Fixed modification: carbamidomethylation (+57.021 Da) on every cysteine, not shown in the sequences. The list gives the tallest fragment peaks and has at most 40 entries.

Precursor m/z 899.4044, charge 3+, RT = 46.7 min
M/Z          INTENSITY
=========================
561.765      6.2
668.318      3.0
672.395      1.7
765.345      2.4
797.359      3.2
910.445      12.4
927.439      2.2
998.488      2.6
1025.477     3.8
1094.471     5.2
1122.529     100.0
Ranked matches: {"FDSSTNLEEAFM[+15.9949]SVPDLETMNFR": "90%"}
Theoretical neutral mass: 2695.1782 Da | Precursor error: +4.9 ppm | Explained intensity: 95% | Bond coverage: 7 of 22 | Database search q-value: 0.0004 | Precursor neutral mass: 2695.191 Da | Order not shown by the fragments: F1-L7, E8-A10, F11-V14, T19-R23
Marked peaks:
561.765: y9 2+
668.318: y5
765.345: b7
797.359: y6
910.445: y7
1025.477: y8
1094.471: b10
1122.529: y9

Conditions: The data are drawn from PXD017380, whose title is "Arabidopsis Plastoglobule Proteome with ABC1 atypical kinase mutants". Organism(s): Arabidopsis thaliana. Experimental condition: strain: Col-0; time: 2.5 weeks growth; medium: soil, 16 hour photoperiod. The enzyme used for digestion was trypsin. Acquisition instrument: Q Exactive.